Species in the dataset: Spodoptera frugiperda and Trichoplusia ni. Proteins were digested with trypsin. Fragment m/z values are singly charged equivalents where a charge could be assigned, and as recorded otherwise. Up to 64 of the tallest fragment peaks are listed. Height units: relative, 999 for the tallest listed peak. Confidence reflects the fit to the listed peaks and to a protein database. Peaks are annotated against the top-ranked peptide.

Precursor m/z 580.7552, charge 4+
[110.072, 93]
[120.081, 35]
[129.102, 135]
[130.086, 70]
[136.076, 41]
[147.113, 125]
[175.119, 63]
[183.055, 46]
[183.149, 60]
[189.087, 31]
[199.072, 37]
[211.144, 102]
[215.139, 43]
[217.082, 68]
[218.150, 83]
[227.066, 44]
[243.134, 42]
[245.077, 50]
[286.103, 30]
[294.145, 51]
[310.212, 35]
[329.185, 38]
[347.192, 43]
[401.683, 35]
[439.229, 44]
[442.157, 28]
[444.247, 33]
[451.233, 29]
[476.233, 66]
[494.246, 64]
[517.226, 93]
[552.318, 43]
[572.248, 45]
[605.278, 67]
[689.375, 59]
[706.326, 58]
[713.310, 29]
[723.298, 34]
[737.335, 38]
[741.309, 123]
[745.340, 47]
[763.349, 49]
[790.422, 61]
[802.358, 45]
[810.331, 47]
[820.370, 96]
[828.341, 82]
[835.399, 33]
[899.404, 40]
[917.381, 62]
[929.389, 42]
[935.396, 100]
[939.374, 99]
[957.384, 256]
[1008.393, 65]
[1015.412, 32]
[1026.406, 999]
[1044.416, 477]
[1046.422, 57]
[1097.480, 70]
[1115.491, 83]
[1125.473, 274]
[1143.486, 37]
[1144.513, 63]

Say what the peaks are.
[(110.072, "immonium H"), (129.102, "y1-H2O"), (130.086, "y1-NH3"), (147.113, "y1"), (189.087, "SE-CO internal"), (199.072, "SE-H2O internal"), (215.139, "LE-CO internal"), (217.082, "SE internal"), (218.150, "y2"), (227.066, "ED-H2O internal"), (243.134, "LE internal"), (245.077, "ED internal"), (329.185, "y3-H2O"), (347.192, "y3"), (401.683, "y8-H2O++"), (476.233, "y4"), (494.246, "b4"), (572.248, "b10++"), (605.278, "y5"), (706.326, "y6"), (713.310, "a6"), (723.298, "b6-H2O"), (741.309, "b6"), (745.340, "y7-H2O"), (763.349, "y7"), (802.358, "y8-H2O"), (810.331, "b7-H2O"), (820.370, "y8"), (828.341, "b7"), (917.381, "y9-H2O"), (929.389, "a8"), (935.396, "y9"), (939.374, "b8-H2O"), (957.384, "b8"), (1026.406, "b9-H2O"), (1044.416, "b9"), (1046.422, "y10-H2O"), (1115.491, "a10"), (1125.473, "b10-H2O"), (1143.486, "b10")]

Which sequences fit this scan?
RAEHSC(cam)SESVLEDGGTEEEAK
Confidence: 99%

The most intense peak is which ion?
The peak at m/z 1026.406 comes from b9-H2O, that is, the first 9 residues (RAEHSCSES), charge 1+ after loss of water.

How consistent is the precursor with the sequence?
The error is -0.2 ppm, given a calculated m/z of 580.7553.

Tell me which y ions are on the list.
y1, y2, y3, y4, y5, y6, y7, y8 and y9.

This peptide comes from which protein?
Signal recognition particle subunit SRP72 (SFRICE_007938, A0A2H1V6P4, Spodoptera frugiperda), residues 198 to 218 (not unique: other genes encoding it, 1).